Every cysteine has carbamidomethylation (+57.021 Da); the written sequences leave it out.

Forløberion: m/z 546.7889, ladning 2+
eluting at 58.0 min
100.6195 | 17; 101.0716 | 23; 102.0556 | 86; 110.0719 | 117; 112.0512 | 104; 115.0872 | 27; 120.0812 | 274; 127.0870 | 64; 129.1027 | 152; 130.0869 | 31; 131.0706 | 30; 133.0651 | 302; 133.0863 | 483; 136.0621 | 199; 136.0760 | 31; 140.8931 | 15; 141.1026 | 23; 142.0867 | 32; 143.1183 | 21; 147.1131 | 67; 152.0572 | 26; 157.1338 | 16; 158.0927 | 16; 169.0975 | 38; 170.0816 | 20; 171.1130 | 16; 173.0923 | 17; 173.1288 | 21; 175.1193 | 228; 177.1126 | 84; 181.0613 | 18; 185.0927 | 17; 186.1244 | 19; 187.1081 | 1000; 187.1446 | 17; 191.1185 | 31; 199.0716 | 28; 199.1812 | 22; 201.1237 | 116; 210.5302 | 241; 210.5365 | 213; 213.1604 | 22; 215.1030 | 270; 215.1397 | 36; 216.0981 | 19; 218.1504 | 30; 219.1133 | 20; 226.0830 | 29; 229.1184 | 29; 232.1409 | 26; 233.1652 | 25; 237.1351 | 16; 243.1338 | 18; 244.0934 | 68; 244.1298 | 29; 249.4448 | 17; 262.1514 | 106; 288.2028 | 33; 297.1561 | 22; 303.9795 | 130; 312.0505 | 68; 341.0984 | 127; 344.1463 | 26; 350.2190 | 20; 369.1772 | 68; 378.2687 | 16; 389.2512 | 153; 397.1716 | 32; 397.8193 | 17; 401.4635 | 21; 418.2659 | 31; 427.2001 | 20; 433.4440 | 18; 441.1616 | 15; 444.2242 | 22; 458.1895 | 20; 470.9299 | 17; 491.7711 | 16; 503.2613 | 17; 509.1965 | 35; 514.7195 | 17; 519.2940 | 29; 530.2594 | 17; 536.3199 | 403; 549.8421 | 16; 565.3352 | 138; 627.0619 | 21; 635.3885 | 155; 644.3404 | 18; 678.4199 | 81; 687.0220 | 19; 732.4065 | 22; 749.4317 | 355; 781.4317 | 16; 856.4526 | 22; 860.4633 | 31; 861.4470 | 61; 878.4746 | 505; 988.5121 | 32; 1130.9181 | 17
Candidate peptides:
  DVENVFTIR [confident]
Formula: C48H77N13O16 | Error: +1.9 ppm | Intensity explained: 50% | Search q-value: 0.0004 | Protein match: Apoptosis-inducing factor 3 (Aifm3, Q3TY86) | Location: 310-318 | Taxon: Mus musculus | Observed mass: 1091.563 Da | Residues the ladder does not order: D1-V2
Peak annotations:
187.1081 → a2+
878.4746 → y7+
536.3199 → y4+
749.4317 → y6+
120.0812 → immonium F
215.1030 → b2+
175.1193 → y1+
635.3885 → y5+
389.2512 → y3+
201.1237 → internal VE-CO
102.0556 → immonium E
244.0934 → internal EN
861.4470 → y7-NH3+
215.1397 → internal TI
288.2028 → y2+
860.4633 → y7-H2O+
229.1184 → internal VE
519.2940 → y4-NH3+
226.0830 → internal EN-H2O
344.1463 → b3+
732.4065 → y6-NH3+
458.1895 → b4+
216.0981 → internal EN-CO
187.1446 → internal TI-CO
158.0927 → y1-NH3+
441.1616 → b4-NH3+

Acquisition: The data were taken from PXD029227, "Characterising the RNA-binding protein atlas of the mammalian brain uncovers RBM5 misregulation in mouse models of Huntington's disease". Taxonomy: Mus musculus. Experimental condition: material: brain hemisphere dissociated cells; genotype: wild type (R6/2 littermate); treatment: UV cross-linked (254 nm); extract: oligo(dT) pull-down of RNA-bound peptides; method: Q Exactive HF, C18 nanoLC, DDA. Protein cleavage by trypsin. These are HCD spectra.